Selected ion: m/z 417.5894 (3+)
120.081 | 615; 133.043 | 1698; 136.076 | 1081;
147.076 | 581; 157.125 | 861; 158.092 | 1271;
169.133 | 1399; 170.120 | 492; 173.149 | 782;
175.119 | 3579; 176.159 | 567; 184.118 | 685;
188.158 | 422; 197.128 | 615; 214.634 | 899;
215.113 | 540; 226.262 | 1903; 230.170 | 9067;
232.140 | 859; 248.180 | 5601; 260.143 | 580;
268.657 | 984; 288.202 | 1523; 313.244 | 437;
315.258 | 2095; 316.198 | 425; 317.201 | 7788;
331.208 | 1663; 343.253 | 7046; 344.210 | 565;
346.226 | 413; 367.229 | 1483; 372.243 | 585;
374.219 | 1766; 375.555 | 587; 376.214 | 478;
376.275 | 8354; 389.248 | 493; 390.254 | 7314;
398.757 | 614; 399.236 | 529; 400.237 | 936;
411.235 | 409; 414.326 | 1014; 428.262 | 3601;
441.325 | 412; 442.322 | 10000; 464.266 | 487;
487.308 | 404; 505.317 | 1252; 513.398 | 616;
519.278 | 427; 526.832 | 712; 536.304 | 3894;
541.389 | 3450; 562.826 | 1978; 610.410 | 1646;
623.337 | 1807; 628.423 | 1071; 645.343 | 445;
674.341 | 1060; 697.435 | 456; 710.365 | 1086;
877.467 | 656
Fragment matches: 376.275 = y1 | 536.304 = y2 | 268.657 = y2(2+) | 623.337 = y3 | 710.365 = y4 | 343.253 = b1 | 442.322 = b2 | 541.389 = b3 | 628.423 = b4 | 519.278 = y2-NH3 | 260.143 = y2-NH3(2+) | 610.410 = b4-H2O | 315.258 = a1 | 414.326 = a2 | 513.398 = a3 | 133.043 = imm(C(cam)) | 230.170 = cleaved tag
Rank 1: (+229.16)-IVVSSC(+57.02)K(+229.16) (99%)
PTMs: a TMT 6/10/11-plex tag on the N-terminus, carbamidomethylation on C6 and a TMT 6/10/11-plex tag on K7
Molecular formula: C49[13C]8H101N11[15N]2O15S
Calculated monoisotopic mass: 1249.7470 Da
Share of listed intensity explained: 47%
Bond coverage: 6 of 6
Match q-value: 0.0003
Measured neutral mass: 1249.746 Da

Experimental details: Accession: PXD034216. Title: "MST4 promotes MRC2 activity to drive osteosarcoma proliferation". The analysed material came from Homo sapiens. Conditions of this sample: strain: SaOS-2; material: osteosarcoma cells; tmt mix: MST4 overexpression and empty vector control, three replicates each. The digest was prepared with trypsin. The spectra come from Orbitrap Fusion, and fragmentation was by HCD.